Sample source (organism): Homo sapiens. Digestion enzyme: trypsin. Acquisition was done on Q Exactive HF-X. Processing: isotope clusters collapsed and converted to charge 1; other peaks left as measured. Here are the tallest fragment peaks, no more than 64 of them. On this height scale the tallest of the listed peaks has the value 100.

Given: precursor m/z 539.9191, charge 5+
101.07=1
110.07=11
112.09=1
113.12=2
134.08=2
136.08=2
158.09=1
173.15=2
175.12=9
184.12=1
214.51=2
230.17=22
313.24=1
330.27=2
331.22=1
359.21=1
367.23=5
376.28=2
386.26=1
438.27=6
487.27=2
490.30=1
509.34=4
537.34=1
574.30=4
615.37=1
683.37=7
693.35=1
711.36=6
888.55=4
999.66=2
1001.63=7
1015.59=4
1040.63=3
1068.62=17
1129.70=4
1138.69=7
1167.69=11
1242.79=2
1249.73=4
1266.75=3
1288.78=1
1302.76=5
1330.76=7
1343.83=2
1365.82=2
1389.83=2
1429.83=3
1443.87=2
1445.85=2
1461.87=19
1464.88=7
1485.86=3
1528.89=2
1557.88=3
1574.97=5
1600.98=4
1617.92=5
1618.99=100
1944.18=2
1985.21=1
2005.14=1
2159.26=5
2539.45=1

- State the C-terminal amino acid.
  It is arginine (R).

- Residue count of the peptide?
  Residues: 16.

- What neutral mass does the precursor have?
  Take the m/z, subtract 1.00728, multiply what remains by 5, and you get 2694.559 Da.

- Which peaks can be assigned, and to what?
  175.12 y1 +R
888.55 y5
1001.63 y6 +L
1138.69 y7 +H
1266.75 y8 +Q
1365.82 y9 +V
1528.89 y10 +Y
1985.21 y12 +K(+229.16)V
359.21 b1 +(+229.16)-E
487.27 b2 +Q
574.30 b3 +S
711.36 b4 +H
1068.62 b5 +K(+229.16)
1167.69 b6 +V
1330.76 b7 +Y
1429.83 b8 +V
1557.88 b9 +Q
158.09 y1-NH3
1249.73 y8-NH3
693.35 b4-H2O
331.22 a1
683.37 a4
1040.63 a5
1302.76 a7
101.07 Q immonium
110.07 H immonium
112.09 R-NH3 immonium
136.08 Y immonium
230.17 cleaved tag

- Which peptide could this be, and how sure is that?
  - (+229.16)-EQSHK(+229.16)VYVQHLLK(+229.16)QDR (very strong)